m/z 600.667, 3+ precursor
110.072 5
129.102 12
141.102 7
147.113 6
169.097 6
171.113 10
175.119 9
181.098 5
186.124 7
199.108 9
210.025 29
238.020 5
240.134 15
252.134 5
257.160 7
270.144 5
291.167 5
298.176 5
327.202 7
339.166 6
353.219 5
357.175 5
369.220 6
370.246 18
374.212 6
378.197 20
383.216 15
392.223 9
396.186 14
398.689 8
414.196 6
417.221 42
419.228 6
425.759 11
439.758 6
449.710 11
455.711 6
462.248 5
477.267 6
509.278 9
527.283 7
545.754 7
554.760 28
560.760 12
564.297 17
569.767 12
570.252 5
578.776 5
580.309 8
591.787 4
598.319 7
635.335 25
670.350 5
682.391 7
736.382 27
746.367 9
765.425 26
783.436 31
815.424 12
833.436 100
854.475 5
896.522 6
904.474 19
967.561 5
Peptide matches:
1. AK(cam)IPGTGTLAPTASVSGSK | 0.45
2. (cam)-AKIPGTGTLAPTASVSGSK | 0.30
Observed mass: 1798.979 Da
Interpreted peaks (first sequence): 129.102 y1-H2O; 141.102 internal-AP-CO; 147.113 y1; 169.097 internal-AP; 171.113 internal-PT-CO; 181.098 internal-PT-H2O; 199.108 internal-PT; 240.134 b2-NH3; 252.134 internal-APT-H2O; 257.160 b2; 270.144 internal-APT; 291.167 y3; 353.219 b3-NH3; 357.175 internal-PTAS; 370.246 b3; 378.197 y4; 383.216 b8-H2O^2; 392.223 b8^2; 414.196 internal-PGTGT; 417.221 y9^2; 439.758 b9-H2O^2; 477.267 y5; 509.278 y11^2; 527.283 internal-PGTGTL; 564.297 y6; 635.335 y7; 682.391 b7; 736.382 y8; 765.425 b8-H2O; 783.436 b8; 815.424 y9-H2O; 833.436 y9; 896.522 b9; 904.474 y10; 967.561 b10

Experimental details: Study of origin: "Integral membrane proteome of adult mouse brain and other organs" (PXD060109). Species sampled: Mus musculus. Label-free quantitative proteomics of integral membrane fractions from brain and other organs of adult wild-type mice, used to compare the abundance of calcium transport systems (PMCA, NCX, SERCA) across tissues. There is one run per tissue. Recorded for this sample: genotype: wild type; material: skeletal muscle; extract: integral membrane fraction (carbonate-extracted); time: adult. Enzymatic digestion was performed using trypsin.